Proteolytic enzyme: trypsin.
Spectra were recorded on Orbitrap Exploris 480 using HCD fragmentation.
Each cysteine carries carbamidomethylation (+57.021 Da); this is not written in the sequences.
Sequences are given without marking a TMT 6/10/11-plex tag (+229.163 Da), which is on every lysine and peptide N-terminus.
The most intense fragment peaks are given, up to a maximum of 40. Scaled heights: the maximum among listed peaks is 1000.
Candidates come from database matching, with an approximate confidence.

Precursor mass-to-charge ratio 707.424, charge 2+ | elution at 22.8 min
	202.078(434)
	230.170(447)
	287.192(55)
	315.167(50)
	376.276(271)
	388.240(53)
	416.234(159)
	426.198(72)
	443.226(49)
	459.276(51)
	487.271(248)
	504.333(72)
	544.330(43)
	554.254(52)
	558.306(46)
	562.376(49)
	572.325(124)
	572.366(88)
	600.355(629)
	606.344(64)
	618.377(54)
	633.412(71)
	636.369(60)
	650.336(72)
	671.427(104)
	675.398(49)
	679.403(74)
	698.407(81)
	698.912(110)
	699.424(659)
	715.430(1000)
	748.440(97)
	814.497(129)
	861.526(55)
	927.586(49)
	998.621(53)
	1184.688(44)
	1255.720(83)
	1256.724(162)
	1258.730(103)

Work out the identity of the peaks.
y1 +K (376.276); y2 +Q (504.333); y3 +N (618.377); y4 +P (715.430); y5 +V (814.497); y6 +L (927.586); y7 +A (998.621); b1 +G (287.192); b2 +E (416.234); b3 +A (487.271); b4 +L (600.355); b5 +V (699.424); y4-NH3 (698.407); a2 (388.240); a3 (459.276); a5 (671.427); prec-NH3 2+ (698.912); whole tag (230.170)

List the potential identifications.
1) GEALVPNQK, almost certain, 99%

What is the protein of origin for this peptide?
CocE/NonD family hydrolase (EG352_10115, A0AAD1DVP3, Chryseobacterium indologenes), residues 541 to 549; number of other genes with the same peptide: 2.

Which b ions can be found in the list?
b1, b2, b3, b4 and b5.